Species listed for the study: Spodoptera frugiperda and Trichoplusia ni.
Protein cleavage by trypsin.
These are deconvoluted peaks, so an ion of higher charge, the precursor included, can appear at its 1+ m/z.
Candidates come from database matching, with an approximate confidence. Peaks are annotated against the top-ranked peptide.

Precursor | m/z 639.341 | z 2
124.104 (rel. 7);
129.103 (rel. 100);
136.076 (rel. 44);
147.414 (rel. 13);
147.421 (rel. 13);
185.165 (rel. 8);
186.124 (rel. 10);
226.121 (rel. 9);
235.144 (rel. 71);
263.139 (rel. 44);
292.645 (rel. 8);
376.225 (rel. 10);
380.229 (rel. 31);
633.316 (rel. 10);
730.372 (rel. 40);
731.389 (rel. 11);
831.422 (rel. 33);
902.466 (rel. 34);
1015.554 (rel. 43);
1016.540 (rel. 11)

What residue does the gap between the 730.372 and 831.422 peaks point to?
Gap: 101.050 | Match: threonine (T) | Residue mass: 101.048

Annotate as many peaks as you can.
129.103 = y(1)-18 | 235.144 = a(2) | 263.139 = b(2) | 136.076 = Imm-Y | 1015.554 = y(10) | 730.372 = y(7) | 902.466 = y(9) | 831.422 = y(8) | 1016.540 = b(10) | 633.316 = y(6) | 376.225 = b(3)

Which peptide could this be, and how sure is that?
YVLATPQAATDK
Reliability: 0.99

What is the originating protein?
Very long-chain fatty acid transport protein (LOC113501233, A0A7E5WBP1, Trichoplusia ni), residues 401 to 412.

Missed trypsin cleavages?
No missed cleavages.